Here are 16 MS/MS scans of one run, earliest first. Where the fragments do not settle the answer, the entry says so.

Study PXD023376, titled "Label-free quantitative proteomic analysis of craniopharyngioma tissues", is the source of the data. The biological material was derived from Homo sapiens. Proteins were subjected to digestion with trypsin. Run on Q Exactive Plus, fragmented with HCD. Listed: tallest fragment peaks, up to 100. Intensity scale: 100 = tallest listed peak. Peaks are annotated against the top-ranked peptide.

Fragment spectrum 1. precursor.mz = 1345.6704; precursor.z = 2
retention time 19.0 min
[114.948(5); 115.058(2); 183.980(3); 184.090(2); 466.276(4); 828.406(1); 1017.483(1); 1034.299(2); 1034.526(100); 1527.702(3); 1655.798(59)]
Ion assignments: no ion series assigned
Match: no confident match

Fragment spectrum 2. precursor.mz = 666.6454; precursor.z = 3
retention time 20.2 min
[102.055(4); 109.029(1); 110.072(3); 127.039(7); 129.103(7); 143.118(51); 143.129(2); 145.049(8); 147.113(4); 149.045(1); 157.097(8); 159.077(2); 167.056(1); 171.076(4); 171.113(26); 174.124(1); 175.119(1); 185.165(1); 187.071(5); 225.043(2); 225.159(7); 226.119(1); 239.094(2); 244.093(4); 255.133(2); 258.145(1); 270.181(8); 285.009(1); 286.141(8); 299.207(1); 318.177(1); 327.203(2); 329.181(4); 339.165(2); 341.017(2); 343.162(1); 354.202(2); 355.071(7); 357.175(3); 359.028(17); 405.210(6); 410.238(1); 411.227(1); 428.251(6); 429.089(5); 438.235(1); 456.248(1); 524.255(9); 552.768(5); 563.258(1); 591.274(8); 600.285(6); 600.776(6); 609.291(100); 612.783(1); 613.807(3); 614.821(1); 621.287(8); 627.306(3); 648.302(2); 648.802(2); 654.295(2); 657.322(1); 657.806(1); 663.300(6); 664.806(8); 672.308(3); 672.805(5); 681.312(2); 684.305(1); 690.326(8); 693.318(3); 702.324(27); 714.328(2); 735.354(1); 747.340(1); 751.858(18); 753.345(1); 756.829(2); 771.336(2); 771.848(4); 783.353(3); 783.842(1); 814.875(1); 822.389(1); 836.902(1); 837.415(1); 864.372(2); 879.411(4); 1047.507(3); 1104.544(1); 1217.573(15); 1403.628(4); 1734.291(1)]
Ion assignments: no ion series assigned
Match: none found

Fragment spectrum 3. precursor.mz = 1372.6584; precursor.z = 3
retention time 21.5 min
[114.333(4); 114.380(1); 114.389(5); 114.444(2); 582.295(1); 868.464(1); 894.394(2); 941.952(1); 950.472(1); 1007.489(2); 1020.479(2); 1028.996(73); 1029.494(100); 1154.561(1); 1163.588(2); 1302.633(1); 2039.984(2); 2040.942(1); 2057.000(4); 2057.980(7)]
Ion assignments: no ion series assigned
Match: unidentified

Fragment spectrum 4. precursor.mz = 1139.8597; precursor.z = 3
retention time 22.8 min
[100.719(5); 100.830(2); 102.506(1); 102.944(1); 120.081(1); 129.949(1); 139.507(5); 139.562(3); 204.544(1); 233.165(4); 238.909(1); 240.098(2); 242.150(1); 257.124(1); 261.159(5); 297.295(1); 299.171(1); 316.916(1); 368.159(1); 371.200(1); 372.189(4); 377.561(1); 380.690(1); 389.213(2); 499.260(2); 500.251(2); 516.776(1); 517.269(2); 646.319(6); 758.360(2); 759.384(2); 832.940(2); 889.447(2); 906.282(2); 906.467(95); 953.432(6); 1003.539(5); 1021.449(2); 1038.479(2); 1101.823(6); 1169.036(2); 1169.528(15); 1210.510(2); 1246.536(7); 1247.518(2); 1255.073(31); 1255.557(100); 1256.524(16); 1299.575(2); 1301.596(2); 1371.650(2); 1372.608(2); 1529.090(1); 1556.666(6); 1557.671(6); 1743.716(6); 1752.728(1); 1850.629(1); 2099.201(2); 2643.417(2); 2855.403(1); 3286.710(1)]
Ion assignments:
ion	m/z
y(7)	906.467
b(25) 2+	1557.671
b(2)-NH3	240.098
y(7)-NH3	889.447
b(4)	499.260
b(3)-H2O	368.159
b(2)	257.124
Match: QQQ[Deamidated]LEDMIIDSLQWDDHREETEELMRK picked at isotope +1
How sure: doubtful, 10%
Other candidates: QQQLEDMIIDSLQ[Deamidated]WDDHREETEELMRK picked at isotope +1, doubtful, 10%; QQQLEDMIIDSLQWDDHREETEELMRK picked at isotope +2, doubtful, 10%
A deamidated peptide is hard to tell from a heavier isotope of the unmodified one.

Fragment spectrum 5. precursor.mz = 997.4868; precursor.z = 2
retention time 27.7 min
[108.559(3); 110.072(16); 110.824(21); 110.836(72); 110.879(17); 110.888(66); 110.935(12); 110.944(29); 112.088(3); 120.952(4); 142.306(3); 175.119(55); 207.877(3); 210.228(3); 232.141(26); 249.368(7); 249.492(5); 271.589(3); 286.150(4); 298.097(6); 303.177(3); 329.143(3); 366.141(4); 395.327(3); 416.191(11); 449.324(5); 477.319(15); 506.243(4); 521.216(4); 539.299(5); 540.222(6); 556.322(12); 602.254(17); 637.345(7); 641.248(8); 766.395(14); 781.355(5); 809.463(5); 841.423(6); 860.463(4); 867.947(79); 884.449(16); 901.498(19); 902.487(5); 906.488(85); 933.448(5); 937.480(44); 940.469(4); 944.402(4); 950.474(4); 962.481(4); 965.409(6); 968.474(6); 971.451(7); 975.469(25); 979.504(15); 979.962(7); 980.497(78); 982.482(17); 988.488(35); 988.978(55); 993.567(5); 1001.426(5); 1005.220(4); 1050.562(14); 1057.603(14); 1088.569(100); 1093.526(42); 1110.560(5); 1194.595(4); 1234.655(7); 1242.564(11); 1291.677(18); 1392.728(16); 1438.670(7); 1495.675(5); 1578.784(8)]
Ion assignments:
ion	m/z
y(19) 2+	867.947
y(1)	175.119
prec-NH3 2+	988.978
prec-H2O 2+	988.488
y(15)	1291.677
b(6)	602.254
y(16)	1392.728
y(12)	1050.562
y(6)	556.322
b(4)	416.191
y(18)	1578.784
b(16)	1438.670
y(14)	1234.655
b(11)	1001.426
y(6)-NH3	539.299
y(9)	809.463
b(17)	1495.675
b(10)	944.402
y(3)-NH3	286.150
R-NH3 immonium	112.088
y(3)	303.177
Match: SGDRGETGP[Oxidation]AGP[Oxidation]AGPVGPVGAR
How sure: leaning, 70%

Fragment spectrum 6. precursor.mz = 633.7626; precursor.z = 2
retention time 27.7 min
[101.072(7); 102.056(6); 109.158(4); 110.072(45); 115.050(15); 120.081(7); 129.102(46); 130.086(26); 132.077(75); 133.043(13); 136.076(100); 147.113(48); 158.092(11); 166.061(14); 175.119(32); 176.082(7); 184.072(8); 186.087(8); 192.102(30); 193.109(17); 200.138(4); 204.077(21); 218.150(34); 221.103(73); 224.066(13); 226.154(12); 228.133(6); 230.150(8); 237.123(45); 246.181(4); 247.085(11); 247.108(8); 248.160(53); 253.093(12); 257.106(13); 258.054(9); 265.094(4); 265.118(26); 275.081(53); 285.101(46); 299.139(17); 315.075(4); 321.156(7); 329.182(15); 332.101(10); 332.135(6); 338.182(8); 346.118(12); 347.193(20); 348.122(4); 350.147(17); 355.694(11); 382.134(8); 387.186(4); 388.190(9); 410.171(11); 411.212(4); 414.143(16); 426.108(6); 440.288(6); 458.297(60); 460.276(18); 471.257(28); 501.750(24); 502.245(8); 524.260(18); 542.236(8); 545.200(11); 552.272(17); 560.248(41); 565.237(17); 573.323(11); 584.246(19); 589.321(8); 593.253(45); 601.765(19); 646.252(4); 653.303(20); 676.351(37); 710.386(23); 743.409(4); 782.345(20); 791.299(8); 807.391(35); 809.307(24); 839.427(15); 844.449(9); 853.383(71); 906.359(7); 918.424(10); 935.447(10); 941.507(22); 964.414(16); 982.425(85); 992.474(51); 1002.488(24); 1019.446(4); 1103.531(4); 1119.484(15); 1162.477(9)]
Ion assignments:
ion	m/z
Y immonium	136.076
y(7)	982.425
b(2)-CH4SO	221.103
y(6)	853.383
b(2)	285.101
H immonium	110.072
y(8) 2+	560.248
y(1)	175.119
y(5)	782.345
y(4)	653.303
prec-CH4SO 2+	601.765
y(3)	524.260
b(3)-CH4SO	350.147
b(3)	414.143
y(7)-H2O	964.414
y(8)	1119.484
a(2)	257.106
y(1)-NH3	158.092
y(2)	338.182
y(2)-NH3	321.156
E immonium	102.056
Match: M[Oxidation]HEAEEWYR
How sure: confident, 99%
Theoretical neutral mass: 1265.5135 Da

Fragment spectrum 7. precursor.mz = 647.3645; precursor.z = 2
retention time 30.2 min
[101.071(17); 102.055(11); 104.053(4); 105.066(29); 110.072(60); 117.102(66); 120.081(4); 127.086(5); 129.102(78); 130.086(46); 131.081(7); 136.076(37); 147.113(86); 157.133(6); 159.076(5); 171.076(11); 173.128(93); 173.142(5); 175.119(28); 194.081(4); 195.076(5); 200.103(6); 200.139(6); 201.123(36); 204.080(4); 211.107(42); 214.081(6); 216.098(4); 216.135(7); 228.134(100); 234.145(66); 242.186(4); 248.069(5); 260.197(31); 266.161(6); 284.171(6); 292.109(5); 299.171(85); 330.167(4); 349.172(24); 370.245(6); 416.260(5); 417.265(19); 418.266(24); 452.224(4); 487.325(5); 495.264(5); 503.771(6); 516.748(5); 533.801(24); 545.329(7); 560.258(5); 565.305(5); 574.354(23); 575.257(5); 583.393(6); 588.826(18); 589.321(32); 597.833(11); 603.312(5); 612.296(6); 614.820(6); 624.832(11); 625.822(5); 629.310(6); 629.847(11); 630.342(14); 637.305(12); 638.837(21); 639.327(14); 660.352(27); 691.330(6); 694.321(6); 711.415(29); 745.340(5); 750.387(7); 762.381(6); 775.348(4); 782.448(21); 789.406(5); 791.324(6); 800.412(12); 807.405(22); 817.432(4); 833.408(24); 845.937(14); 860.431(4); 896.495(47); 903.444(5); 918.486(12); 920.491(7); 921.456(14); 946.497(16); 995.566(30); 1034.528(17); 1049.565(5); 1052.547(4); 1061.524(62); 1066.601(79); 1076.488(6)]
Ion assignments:
ion	m/z
b(2)	228.134
y(1)	147.113
b(3)	299.171
y(10)	1066.601
y(1)-H2O	129.102
H immonium	110.072
y(8)	896.495
y(1)-NH3	130.086
b(2)-NH3	211.107
y(11)-NH3 2+	589.321
y(2)	260.197
y(9)	995.566
y(6)	711.415
y(10) 2+	533.801
y(5)	574.354
b(8)	807.405
y(7)	782.448
y(11)-H2O 2+	588.826
b(10)	1034.528
Q immonium	101.071
b(9)	921.456
y(11) 2+	597.833
a(2)	200.139
internal QA	200.103
y(10)-NH3	1049.565
b(5)-NH3	495.264
b(8)-H2O	789.406
b(6)-H2O	565.305
b(9)-H2O	903.444
y(4)	487.325
b(9)-H2O 2+	452.224
y(2)-H2O	242.186
Match: VQAVNAHSNILK
How sure: confident, 99%
Theoretical neutral mass: 1292.7201 Da

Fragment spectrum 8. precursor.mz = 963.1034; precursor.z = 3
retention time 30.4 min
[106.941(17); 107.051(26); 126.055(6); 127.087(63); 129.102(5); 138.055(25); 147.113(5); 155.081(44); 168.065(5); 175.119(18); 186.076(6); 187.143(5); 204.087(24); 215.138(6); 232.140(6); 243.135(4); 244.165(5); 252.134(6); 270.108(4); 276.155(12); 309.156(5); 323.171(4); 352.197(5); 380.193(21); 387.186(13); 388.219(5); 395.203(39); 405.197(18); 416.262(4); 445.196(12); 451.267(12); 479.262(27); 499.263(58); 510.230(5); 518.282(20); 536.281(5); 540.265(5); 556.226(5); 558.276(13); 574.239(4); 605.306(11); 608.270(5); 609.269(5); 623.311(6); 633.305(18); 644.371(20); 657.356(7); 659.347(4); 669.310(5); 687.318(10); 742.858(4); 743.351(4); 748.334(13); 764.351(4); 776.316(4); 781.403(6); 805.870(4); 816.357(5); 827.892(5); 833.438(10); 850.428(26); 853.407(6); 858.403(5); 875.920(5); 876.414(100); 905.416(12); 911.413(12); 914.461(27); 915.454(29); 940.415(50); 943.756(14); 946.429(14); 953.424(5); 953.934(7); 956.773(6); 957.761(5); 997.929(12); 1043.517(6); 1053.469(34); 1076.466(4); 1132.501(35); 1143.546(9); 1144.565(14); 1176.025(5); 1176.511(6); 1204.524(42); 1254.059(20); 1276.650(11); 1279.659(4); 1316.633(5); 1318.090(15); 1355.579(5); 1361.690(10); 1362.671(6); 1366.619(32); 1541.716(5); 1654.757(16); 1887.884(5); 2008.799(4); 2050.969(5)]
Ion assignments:
ion	m/z
b(21)-H2O 2+	1132.501
b(8)	915.454
y(3)	405.197
b(4)	387.186
y(2)	276.155
y(11)	1143.546
prec-H2O 3+	956.773
y(1)-H2O	129.102
y(13)-H2O 2+	669.310
y(1)	147.113
b(14)-H2O 2+	805.870
Match: SIEGRRSEAC[Carbamidomethyl]PC[Carbamidomethyl]QPDSGSPLPAEEEK picked at isotope +1
How sure: tentative, 40%

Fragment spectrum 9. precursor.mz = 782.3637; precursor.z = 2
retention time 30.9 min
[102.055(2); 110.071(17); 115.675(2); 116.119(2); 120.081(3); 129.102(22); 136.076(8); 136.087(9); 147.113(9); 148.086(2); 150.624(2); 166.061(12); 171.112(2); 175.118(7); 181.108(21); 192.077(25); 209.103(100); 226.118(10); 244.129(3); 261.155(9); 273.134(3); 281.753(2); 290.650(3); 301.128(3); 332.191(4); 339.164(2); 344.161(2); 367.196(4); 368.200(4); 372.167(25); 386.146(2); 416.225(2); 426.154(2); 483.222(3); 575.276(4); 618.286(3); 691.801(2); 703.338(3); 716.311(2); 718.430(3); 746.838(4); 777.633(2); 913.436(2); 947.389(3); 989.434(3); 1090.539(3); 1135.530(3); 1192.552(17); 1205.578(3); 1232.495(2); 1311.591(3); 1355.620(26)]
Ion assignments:
ion	m/z
b(2)	209.103
y(12)	1355.620
b(3)	372.167
y(1)-H2O	129.102
a(2)	181.108
H immonium	110.071
y(11)	1192.552
y(2)	261.155
y(1)	147.113
Y immonium	136.076
y(3)	332.191
y(5)	575.276
y(13) 2+	746.838
y(10)	1135.530
internal HY-CO	273.134
internal HY	301.128
y(6)	703.338
b(9)	989.434
y(2)-NH3	244.129
F immonium	120.081
E immonium	102.055
y(8)-H2O	913.436
Match: AHYGGFT[Formyl]VQNEANK
How sure: leaning, 75%

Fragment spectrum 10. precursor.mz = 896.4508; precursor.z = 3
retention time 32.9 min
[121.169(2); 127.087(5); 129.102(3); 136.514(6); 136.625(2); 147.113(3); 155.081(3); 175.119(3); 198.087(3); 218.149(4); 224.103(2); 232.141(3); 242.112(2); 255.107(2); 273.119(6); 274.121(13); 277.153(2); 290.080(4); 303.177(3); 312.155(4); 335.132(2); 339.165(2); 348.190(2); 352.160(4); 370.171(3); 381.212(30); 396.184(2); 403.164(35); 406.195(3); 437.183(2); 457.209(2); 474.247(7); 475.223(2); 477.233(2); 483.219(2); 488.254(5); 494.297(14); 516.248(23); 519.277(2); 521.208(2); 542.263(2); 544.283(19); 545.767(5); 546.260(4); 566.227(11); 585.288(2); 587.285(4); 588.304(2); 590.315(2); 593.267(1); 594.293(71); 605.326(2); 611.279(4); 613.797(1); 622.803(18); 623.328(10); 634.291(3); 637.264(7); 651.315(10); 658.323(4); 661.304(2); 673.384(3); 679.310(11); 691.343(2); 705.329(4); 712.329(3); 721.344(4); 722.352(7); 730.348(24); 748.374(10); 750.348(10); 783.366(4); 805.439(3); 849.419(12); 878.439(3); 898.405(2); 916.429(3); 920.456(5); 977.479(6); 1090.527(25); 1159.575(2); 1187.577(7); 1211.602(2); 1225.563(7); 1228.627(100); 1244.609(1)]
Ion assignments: no ion series assigned
Match: unidentified

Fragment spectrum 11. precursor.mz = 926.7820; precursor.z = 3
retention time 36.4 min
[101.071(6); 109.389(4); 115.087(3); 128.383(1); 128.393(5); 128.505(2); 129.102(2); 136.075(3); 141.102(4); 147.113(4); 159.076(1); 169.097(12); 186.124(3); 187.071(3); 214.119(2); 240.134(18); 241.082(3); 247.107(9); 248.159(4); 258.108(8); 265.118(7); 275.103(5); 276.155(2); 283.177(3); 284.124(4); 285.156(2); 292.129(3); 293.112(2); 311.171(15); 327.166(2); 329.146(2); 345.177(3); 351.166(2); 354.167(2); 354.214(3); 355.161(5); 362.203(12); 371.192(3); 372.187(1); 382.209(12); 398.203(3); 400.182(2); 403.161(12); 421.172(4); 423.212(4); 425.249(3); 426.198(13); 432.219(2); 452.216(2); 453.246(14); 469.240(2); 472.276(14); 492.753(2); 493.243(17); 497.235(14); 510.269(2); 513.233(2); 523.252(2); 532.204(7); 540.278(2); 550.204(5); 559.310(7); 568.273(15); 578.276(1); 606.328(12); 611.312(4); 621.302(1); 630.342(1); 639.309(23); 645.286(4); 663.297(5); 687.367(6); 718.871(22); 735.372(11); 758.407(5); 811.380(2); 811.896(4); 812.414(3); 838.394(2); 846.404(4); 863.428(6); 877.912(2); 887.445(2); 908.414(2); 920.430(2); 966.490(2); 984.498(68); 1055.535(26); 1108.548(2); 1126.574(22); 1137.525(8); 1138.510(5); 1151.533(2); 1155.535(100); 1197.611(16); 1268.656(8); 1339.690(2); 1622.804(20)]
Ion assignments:
ion	m/z
y(10)	984.498
y(11)	1055.535
y(12)	1126.574
y(16) 2+	718.871
y(18)	1622.804
internal PAA	240.134
y(13)	1197.611
internal PAAA	311.171
y(4)	472.276
internal PAAAAA	453.246
internal PEAGA	426.198
internal PAAAA	382.209
internal EAG	258.108
y(14)	1268.656
y(5)	559.310
y(7)	687.367
internal GEPA	355.161
y(8)	758.407
b(16)-NH3 2+	663.297
internal GEP	284.124
y(18) 2+	811.896
y(1)	147.113
y(8)-NH3 2+	371.192
a(2)	115.087
internal AAAA	285.156
y(2)	276.155
y(10) 2+	492.753
internal EAGA	329.146
internal AAA	214.119
internal AASP	327.166
y(1)-H2O	129.102
y(9)	887.445
y(15)	1339.690
y(10)-H2O	966.490
internal PEAGAS	513.233
y(6)	630.342
Match: AAGSGAASPSAAEKGEPAAAAAPEAGASPVEK
How sure: fairly confident, 90%
Theoretical neutral mass: 2777.3468 Da

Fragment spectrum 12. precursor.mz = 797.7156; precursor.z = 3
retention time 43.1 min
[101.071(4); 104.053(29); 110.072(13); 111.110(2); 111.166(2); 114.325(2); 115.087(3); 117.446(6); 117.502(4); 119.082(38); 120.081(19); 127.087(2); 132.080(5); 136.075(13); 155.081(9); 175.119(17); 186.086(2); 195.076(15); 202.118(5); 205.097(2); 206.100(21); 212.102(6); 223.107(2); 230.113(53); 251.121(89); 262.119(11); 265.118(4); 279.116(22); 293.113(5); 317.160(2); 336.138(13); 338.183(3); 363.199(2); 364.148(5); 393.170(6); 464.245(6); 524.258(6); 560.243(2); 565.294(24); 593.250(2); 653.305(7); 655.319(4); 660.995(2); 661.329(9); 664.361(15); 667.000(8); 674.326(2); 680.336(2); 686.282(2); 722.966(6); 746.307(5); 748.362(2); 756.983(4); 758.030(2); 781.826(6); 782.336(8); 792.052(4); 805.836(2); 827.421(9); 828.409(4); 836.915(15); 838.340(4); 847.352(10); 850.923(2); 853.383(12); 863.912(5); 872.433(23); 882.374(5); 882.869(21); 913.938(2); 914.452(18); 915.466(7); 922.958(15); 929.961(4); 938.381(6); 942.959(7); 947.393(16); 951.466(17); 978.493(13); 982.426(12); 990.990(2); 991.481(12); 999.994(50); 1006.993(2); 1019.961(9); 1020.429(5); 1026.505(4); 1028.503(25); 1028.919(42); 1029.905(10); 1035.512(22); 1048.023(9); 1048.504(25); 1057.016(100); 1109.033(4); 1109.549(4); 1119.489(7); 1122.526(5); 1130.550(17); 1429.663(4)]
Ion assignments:
ion	m/z
y(21) 2+	1057.016
a(2)	251.121
internal GTA	230.113
y(19) 2+	999.994
M immonium	104.053
y(21)-NH3 2+	1048.504
y(20) 2+	1028.503
y(5)	565.294
y(16) 2+	872.433
b(2)	279.116
F immonium	120.081
y(8)	914.452
y(1)	175.119
y(18) 2+	951.466
y(22) 2+	1130.550
y(17) 2+	922.958
y(6)	664.361
y(15) 2+	836.915
Y immonium	136.075
b(3)	336.138
y(19)-NH3 2+	991.481
internal FGG	262.119
internal GP	155.081
y(7)	827.421
y(18)-NH3 2+	942.959
internal GGP	212.102
y(4)	464.245
y(16)-NH3 2+	863.912
y(15)-NH3 2+	828.409
y(19)-H2O 2+	990.990
internal GP-CO	127.087
y(3)	363.199
internal FG	205.097
Match: MFGGPGTASR[Deamidated]PSSSRSYVTTSTR
How sure: tentative, 60%
Other candidates: MFGGPGTASRPSSSR[Deamidated]SYVTTSTR, doubtful, 30%
The doubt is over which residue is modified.

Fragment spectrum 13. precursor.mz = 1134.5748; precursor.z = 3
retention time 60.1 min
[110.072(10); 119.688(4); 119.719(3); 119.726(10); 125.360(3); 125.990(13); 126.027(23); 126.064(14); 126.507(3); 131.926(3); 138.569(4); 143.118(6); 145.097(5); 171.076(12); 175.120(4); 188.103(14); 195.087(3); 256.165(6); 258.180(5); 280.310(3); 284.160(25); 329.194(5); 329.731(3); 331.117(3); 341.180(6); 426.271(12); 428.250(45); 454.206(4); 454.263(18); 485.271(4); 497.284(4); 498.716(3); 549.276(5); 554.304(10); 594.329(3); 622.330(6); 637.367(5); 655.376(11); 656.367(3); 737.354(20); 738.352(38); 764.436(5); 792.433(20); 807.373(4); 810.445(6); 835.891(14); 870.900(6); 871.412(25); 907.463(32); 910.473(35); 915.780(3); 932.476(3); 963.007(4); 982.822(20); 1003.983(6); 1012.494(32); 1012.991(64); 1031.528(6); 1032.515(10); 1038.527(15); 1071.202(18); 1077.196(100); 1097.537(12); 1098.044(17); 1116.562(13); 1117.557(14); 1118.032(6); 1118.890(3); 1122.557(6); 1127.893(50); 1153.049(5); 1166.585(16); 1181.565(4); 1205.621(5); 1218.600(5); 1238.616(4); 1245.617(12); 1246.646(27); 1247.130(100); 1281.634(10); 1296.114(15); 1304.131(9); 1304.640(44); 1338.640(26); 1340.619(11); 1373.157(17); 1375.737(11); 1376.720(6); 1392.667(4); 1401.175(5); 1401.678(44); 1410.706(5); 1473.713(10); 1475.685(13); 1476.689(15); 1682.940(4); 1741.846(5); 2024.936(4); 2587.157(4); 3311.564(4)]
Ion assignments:
ion	m/z
b(20) 2+ M+1	1012.991
prec-NH3 3+	1127.893
b(28) 2+ M+1	1401.678
b(20) 2+	1012.494
b(22)-NH3 2+	1098.044
b(22)-H2O 2+	1097.537
H immonium	110.072
b(20)-NH3 2+	1003.983
b(3)	256.165
b(28) 2+	1401.175
b(7)-H2O	637.367
y(3)	329.194
y(1)	175.120
b(28)-NH3 2+	1392.667
y(12) 2+	594.329
Match: IAAVGSRPIHC[Carbamidomethyl]GVRFGAGC[Carbamidomethyl]GMGFGDGRGVGLGPR picked at isotope +3
How sure: tentative, 60%

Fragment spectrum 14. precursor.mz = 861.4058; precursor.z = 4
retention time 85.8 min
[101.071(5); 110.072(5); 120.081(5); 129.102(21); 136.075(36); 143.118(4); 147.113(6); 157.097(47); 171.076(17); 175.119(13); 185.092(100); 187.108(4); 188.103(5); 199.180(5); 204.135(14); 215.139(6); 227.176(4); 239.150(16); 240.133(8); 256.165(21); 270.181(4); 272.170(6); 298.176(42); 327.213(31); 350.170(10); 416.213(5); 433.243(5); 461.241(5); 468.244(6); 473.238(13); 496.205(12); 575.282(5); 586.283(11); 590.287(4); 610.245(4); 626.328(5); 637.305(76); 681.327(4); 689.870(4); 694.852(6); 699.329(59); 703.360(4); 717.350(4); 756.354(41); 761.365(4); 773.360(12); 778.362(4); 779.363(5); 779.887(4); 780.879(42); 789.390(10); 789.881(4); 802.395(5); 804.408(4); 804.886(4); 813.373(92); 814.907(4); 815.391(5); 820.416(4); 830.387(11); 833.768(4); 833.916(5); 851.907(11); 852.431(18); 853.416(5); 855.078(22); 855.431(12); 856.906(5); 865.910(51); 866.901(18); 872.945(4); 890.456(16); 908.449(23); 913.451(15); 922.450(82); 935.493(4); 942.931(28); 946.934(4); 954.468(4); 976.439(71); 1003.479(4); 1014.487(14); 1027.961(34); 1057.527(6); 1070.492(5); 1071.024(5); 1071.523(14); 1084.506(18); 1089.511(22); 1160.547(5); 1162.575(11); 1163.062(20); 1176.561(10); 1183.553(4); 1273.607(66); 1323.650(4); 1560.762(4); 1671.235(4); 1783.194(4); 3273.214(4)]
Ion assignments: no ion series assigned
Match: unknown

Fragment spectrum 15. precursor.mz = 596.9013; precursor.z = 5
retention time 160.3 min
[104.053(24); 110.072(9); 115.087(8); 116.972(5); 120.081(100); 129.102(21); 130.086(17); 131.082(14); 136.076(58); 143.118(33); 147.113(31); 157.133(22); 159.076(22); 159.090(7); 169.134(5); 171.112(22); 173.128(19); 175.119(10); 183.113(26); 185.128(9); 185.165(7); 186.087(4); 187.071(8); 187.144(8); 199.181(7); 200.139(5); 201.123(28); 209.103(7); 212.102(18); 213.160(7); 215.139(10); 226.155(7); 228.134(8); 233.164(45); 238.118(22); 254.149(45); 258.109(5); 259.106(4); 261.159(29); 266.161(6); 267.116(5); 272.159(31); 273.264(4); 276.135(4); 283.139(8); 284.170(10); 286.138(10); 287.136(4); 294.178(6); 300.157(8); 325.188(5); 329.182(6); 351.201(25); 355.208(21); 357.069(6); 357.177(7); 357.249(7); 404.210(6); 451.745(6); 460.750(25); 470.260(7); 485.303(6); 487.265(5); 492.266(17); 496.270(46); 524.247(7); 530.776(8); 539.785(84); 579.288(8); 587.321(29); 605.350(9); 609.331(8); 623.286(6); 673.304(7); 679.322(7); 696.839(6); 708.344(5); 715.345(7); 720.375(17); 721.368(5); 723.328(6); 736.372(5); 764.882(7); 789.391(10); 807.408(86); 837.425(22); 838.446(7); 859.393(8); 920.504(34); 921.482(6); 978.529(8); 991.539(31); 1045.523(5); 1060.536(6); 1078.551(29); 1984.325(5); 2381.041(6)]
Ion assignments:
ion	m/z
F immonium	120.081
y(6)	807.408
y(7)	920.504
b(18)-NH3 2+	1078.551
y(7) 2+	460.750
M immonium	104.053
y(1)	175.119
H immonium	110.072
y(6) 2+	404.210
y(5)	708.344
Match: KTC[Carbamidomethyl]TTQHQLPKMLEEFSLVVHHC[Carbamidomethyl]R picked at isotope +1
How sure: doubtful, 35%

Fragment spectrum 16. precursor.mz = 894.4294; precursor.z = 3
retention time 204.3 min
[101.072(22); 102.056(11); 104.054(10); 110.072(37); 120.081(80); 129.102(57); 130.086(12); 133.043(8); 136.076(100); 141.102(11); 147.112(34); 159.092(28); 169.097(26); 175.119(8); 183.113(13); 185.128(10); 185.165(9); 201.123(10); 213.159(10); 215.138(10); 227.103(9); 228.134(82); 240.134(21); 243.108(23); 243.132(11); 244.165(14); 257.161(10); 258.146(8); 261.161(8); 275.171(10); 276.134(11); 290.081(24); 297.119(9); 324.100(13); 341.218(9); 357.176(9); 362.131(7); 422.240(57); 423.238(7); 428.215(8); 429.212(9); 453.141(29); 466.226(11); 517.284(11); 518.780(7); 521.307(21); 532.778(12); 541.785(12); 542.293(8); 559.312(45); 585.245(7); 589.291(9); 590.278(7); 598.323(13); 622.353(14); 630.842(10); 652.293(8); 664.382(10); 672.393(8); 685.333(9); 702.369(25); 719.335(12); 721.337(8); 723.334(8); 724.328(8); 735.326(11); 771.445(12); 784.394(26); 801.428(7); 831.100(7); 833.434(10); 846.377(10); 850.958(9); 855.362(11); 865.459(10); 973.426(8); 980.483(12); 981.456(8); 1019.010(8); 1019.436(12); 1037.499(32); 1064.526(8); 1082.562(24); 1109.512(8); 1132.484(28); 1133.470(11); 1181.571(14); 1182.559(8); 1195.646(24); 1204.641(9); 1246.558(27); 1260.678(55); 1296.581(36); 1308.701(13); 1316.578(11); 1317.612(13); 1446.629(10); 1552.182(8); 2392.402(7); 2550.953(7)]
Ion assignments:
ion	m/z
Y immonium	136.076
b(2)	228.134
y(1)-H2O	129.102
y(11)	1260.678
y(1)	147.112
y(6)-NH3	702.369
Q immonium	101.072
y(1)-NH3	130.086
E immonium	102.056
y(11) 2+	630.842
y(2)-H2O	257.161
y(2)	275.171
b(3)	357.176
C(cam) immonium	133.043
b(17) 2+	981.456
y(2)-NH3	258.146
Match: NLEIPQDC[Carbamidomethyl]TYADQKAVDTETLQK picked at isotope +1
How sure: leaning, 70%